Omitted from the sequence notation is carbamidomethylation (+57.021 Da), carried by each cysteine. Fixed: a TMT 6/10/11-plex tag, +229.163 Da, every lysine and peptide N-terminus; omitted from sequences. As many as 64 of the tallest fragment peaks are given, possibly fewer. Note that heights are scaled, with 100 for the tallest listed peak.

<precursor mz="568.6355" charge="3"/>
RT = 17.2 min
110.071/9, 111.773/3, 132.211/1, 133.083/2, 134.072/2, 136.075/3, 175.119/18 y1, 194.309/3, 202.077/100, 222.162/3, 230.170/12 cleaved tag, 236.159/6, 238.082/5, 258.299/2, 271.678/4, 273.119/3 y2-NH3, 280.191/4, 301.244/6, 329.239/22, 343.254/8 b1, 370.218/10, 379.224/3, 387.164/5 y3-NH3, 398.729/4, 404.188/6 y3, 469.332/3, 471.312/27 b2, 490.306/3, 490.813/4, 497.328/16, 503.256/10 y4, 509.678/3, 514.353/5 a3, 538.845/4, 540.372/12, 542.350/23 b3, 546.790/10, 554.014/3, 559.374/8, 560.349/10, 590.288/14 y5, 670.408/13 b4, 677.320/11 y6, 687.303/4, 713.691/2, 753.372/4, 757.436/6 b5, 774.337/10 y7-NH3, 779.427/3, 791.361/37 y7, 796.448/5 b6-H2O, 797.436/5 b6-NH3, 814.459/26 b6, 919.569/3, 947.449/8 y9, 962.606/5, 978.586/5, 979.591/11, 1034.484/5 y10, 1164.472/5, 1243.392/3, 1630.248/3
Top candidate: IQAQSGVNSSVNDR
Probability correct: 99%
Chemical formula: C66[13C]4H119N22[15N]O26
Monoisotopic mass: 1702.8801 Da
Intensity explained: 45%
Precursor neutral mass: 1702.885 Da

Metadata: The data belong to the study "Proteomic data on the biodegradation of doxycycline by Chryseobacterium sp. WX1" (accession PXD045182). Source organism: Chryseobacterium sp. P567. Experimental condition: strain: WX1; material: cells; time: 24 h; medium: doxycycline degradation medium. Proteins were proteolysed with trypsin. Fragment spectra were generated by HCD and measured on Orbitrap Exploris 480.